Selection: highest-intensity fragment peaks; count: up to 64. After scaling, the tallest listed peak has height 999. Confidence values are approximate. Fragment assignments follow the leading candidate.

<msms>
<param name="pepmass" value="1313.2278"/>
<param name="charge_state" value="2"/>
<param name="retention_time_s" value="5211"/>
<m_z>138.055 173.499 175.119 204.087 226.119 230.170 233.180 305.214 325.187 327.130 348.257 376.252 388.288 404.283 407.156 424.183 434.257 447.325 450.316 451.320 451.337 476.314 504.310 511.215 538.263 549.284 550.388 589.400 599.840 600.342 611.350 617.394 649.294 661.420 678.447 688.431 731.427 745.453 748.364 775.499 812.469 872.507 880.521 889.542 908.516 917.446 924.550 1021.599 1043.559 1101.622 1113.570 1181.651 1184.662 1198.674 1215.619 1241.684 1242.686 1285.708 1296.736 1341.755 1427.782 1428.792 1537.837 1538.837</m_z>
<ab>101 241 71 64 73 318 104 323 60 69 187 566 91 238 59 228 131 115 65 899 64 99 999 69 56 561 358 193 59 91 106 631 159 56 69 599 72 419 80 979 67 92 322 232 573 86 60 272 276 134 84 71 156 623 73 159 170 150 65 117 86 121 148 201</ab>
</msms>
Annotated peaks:
226.119,int PQ
305.214,whole tag
325.187,int PQV
327.130,int PDN
348.257,a1
376.252,b1
424.183,int PPDN
451.320,y1
476.314,a2
504.310,b2
550.388,y2
589.400,a3
617.394,b3
649.294,int PPDNPQ
661.420,y3-NH3
678.447,y3
688.431,b4
745.453,b5
775.499,y4
880.521,a6
889.542,y5
908.516,b6
1021.599,b7
1101.622,y7
1181.651,y8-NH3
1184.662,b8
1198.674,y8
1241.684,b9
1242.686,b9 iso1
1285.708,y9
1427.782,b11
1428.792,b11 iso1
Possible identities:
* [TMTpro]-AQIAGYLYGVSPPDNPQVK[TMTpro] (high, 99%)
Molecular formula: C108[13C]14H191N25[15N]4O34 | Calculated monoisotopic mass: 2624.4459 Da | Explained intensity: 71% | Backbone bonds with an ion: 17 of 18 | From protein: Pre-mRNA-processing-splicing factor 8 (Prpf8, G3V6H2) | Position in protein: 2122-2140 | Protein's organism: Rattus norvegicus | Order not shown by the fragments: P13-D14

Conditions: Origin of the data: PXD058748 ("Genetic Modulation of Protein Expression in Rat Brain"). Organism: Rattus norvegicus. The sample: material: whole brain. The protein sample was treated with trypsin for digestion. Measured on Orbitrap Fusion (HCD).